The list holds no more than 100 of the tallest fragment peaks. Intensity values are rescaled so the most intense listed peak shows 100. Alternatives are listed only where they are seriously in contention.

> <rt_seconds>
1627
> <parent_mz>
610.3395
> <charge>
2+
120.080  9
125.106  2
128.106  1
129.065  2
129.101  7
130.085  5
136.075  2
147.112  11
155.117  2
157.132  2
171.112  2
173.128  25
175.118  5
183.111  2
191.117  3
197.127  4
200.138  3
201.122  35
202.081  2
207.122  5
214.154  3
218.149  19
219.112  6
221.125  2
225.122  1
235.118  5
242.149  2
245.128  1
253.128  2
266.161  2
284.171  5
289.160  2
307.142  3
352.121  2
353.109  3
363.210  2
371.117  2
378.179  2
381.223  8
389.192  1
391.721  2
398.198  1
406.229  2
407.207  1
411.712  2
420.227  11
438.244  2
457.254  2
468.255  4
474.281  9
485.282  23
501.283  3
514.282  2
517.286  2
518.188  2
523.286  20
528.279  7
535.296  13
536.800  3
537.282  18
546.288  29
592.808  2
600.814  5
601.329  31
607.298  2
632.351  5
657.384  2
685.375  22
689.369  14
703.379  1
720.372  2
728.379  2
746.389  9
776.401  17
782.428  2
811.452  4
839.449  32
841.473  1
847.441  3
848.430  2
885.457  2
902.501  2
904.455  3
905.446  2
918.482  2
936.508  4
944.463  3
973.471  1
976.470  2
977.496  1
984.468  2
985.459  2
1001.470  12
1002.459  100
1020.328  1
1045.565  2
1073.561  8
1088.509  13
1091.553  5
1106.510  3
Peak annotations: 839.449 is b8 | 601.329 is prec-H2O(2+) | 685.375 is b6 | 537.282 is b10(2+) | 535.296 is y5 | 420.227 is b8(2+) | 147.112 is y1 | 120.080 is immonium F | 746.389 is y7 | 474.281 is b4 | 381.223 is y3 | 1073.561 is b10 | 528.279 is b10-H2O(2+) | 129.101 is y1-H2O | 219.112 is b2 | 130.085 is y1-NH3 | 284.171 is y2 | 936.508 is b9 | 811.452 is a8 | 191.117 is a2 | 536.800 is y10(2+) | 501.283 is y9(2+) | 438.244 is y4 | 363.210 is y3-H2O | 657.384 is a6 | 266.161 is y2-H2O | 457.254 is b4-NH3 | 918.482 is b9-H2O | 782.428 is b7 | 391.721 is b7(2+) | 1045.565 is a10 | 885.457 is y8-NH3 | 411.712 is b8-NH3(2+) | 389.192 is int. PGPH
Best candidate: FAVRPNPGPHK [99%]
Modifications: none
Calculated mass: 1218.6622 Da
Mass error: +1.9 ppm
Intensity explained: 36%
Bonds covered: 8 of 10
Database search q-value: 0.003
From protein: Small ribosomal subunit protein eS4 (rps-4, Q9N3X2)
Protein positions: 26-36
Species: Caenorhabditis elegans
Precursor neutral mass: 1218.664 Da

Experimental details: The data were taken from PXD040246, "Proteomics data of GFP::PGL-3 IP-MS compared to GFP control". The sample under study is from Caenorhabditis elegans. Recorded for this sample: material: embryos; treatment: heat stress (26 °C); extract: GFP-Trap immunoprecipitation. Digestion was done with trypsin. Spectra from Orbitrap Exploris 480, fragmentation method HCD.